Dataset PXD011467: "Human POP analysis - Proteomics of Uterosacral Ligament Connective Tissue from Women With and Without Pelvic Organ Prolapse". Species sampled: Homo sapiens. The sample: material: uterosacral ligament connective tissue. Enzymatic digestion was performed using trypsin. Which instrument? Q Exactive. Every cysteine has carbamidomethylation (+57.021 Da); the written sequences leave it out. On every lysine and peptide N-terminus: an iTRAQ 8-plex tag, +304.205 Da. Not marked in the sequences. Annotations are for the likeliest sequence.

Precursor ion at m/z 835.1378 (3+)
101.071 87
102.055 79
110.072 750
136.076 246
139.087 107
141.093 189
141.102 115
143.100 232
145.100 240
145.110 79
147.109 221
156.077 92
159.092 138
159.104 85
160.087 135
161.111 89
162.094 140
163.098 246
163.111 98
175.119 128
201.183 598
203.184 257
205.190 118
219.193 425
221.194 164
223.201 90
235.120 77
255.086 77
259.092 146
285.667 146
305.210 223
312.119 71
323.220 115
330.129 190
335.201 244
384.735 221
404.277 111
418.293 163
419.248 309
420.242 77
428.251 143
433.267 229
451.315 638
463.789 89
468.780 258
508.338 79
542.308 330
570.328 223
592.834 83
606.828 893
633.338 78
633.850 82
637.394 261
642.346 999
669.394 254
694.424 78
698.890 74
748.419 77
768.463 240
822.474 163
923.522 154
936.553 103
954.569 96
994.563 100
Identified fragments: Imm-Q (101.071), Imm-E (102.055), Imm-H (110.072), Imm-W (159.092), internal EE (259.092), b2++ (285.667), intact tag (305.210), internal EEA-H2O (312.119), internal EEA (330.129), b3++ (335.201), b4++ (384.735), b5-H2O++ (419.248), b5++ (428.251), b1 (433.267), y1 (451.315), b6-H2O++ (468.780), b7++ (542.308), b2 (570.328), b8++ (606.828), b9-H2O++ (633.338), y2 (637.394), b9++ (642.346), b3 (669.394), b10++ (698.890), y3-NH3 (748.419), b4 (768.463), y4 (822.474), y5 (923.522), b6-H2O (936.553), b6 (954.569), y6 (994.563)
Best candidate: QHVVSVEEALLATGQWK (0.99)
PTMs: only the fixed ones
Molecular formula: C99[13C]14H183N29[15N]2O32
Calculated mass: 2502.4056 Da
Share of listed intensity explained: 61%
Cleavages seen: 15 of 16
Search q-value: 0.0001
Measured neutral mass: 2502.392 Da
Residues whose order the peaks leave open: G14-Q15